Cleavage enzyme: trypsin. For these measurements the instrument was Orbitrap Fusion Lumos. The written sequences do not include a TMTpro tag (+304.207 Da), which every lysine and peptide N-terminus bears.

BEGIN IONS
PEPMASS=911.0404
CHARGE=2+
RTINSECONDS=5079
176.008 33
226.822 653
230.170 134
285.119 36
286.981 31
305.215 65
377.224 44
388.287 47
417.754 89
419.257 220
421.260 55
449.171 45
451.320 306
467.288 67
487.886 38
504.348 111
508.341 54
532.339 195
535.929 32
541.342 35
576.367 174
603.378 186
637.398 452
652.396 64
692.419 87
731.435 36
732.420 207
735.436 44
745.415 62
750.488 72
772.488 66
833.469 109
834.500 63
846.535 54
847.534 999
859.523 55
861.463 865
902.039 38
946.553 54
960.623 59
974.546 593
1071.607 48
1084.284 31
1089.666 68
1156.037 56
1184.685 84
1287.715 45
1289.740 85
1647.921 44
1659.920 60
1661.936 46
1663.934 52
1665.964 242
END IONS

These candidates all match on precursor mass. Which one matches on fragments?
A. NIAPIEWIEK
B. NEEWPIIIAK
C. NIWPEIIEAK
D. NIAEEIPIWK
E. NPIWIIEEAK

Option: D; peptide: NIAEEIPIWK. Tally of matched b and y ions: 5 for A, 3 for B, 4 for C, 15 for D and 2 for E.

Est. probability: 0.99
What each peak is: 305.215 is tag ion; 419.257 is b1; 451.320 is y1; 504.348 is a2; 532.339 is b2; 603.378 is b3; 637.398 is y2; 732.420 is b4; 750.488 is y3; 833.469 is a5; 847.534 is y4; 861.463 is b5; 902.039 is precursor-18(2+); 946.553 is a6; 960.623 is y5; 974.546 is b6; 1071.607 is b7; 1089.666 is y6; 1184.685 is b8; 1289.740 is y8